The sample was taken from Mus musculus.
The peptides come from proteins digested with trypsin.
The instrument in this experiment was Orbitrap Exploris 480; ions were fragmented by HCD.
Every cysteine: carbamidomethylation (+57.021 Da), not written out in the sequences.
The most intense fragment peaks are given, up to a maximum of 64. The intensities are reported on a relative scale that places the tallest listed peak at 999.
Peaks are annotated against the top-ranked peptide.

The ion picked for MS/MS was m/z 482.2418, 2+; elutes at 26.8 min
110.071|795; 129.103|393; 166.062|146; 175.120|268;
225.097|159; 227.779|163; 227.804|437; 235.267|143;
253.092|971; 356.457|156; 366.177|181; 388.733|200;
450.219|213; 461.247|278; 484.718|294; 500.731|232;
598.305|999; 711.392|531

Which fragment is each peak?
y1 at 175.120, y4 at 461.247, y5 at 598.305, y6 at 711.392, b2 at 253.092, b3 at 366.177, a2 at 225.097, H immonium at 110.071

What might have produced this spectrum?
DHLHQTGR
Estimated confidence: very high

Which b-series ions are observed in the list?
b2 and b3.

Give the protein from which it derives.
Nicotinamide/nicotinic acid mononucleotide adenylyltransferase 3 (Nmnat3, Q99JR6), residues 31 to 38.

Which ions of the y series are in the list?
y1, y4, y5 and y6.